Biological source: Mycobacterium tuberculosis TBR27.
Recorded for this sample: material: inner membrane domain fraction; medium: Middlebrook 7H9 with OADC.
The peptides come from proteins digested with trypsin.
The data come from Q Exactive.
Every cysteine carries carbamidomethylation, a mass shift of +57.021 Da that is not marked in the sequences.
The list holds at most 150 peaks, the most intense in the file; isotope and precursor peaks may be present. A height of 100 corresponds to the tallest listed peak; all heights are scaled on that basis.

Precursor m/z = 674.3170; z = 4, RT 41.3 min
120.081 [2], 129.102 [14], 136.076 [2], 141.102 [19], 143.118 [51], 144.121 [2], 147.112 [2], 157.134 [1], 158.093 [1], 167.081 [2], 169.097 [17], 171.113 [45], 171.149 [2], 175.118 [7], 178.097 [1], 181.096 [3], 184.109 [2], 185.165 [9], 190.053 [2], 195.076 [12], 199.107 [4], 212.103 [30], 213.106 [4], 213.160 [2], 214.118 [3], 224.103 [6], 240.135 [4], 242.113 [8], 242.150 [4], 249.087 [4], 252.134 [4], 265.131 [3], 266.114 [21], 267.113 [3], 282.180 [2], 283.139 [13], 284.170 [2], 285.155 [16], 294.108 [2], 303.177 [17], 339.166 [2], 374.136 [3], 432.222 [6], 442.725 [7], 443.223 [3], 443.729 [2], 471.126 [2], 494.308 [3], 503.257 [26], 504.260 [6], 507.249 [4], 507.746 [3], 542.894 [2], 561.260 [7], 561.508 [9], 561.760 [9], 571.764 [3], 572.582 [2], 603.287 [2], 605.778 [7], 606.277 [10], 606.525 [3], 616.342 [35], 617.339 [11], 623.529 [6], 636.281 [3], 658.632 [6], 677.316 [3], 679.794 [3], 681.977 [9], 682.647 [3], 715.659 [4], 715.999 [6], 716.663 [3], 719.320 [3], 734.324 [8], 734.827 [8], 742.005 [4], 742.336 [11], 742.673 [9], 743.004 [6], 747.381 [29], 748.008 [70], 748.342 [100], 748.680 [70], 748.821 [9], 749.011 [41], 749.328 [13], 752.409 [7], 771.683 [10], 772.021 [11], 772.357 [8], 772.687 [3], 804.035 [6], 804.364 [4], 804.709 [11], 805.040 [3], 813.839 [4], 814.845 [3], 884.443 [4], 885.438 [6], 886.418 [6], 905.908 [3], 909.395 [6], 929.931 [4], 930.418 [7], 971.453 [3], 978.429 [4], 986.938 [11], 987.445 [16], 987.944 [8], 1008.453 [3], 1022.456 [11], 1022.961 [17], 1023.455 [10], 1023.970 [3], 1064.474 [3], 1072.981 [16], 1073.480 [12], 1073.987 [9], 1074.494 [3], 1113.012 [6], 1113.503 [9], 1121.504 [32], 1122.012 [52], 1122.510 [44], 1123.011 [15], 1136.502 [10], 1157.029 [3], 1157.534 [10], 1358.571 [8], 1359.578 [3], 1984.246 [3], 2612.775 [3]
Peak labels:
141.102,int(PA-CO)
143.118,a2
144.121,a2 13C
158.093,y1-NH3
169.097,int(PA)
171.113,b2
175.118,y1
181.096,int(PT-H2O)
184.109,int(NP-CO)
199.107,int(PT)
212.103,int(NP)
213.106,int(NP) 13C
214.118,int(VN)
252.134,y5²⁺
267.113,int(EH)
283.139,int(NPA)
285.155,b3
303.177,y3
432.222,y4
442.725,y8²⁺
443.223,y8²⁺ 13C
443.729,y8²⁺ 13C2
503.257,y5
504.260,y5 13C
507.249,y9²⁺
507.746,y9²⁺ 13C
571.764,y10²⁺
603.287,y22⁴⁺
616.342,y6
617.339,y6 13C
636.281,y11²⁺
681.977,y18³⁺
715.659,y19³⁺
715.999,y19³⁺ 13C
747.381,y7
748.008,y20³⁺
748.342,y20³⁺ 13C
748.680,y20³⁺ 13C2
749.011,y20³⁺ 13C3
771.683,y21³⁺
772.021,y21³⁺ 13C
772.357,y21³⁺ 13C2
772.687,y21³⁺ 13C3
804.035,y22³⁺
804.364,y22³⁺ 13C
884.443,y8
886.418,y15²⁺
905.908,b17²⁺
929.931,y16²⁺
930.418,y16²⁺ 13C
978.429,y17-NH3²⁺
986.938,y17²⁺
987.445,y17²⁺ 13C
987.944,y17²⁺ 13C2
1022.456,y18²⁺
1022.961,y18²⁺ 13C
1023.455,y18²⁺ 13C2
1023.970,y18²⁺ 13C3
1064.474,y19-NH3²⁺
1072.981,y19²⁺
1073.480,y19²⁺ 13C
1073.987,y19²⁺ 13C2
1074.494,y19²⁺ 13C3
1113.012,y20-NH3²⁺
1113.503,y20-NH3²⁺ 13C
1121.504,y20²⁺
1122.012,y20²⁺ 13C
1122.510,y20²⁺ 13C2
1123.011,y20²⁺ 13C3
1157.029,y21²⁺
Suggested sequence: AVNPAPTANSTQRDEEEHMLAEAGR
Assignment confidence: very high
Close rivals: nothing close
PTMs: none | Formula: C109H176N36O42S | Precursor mass error: -2.8 ppm | Backbone bonds with an ion: 19 of 24 | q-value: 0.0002 | Protein match: DNA polymerase III subunit gamma/tau (dnaX, P9WNT9) | Position in protein: 525-549 | Precursor neutral mass: 2693.239 Da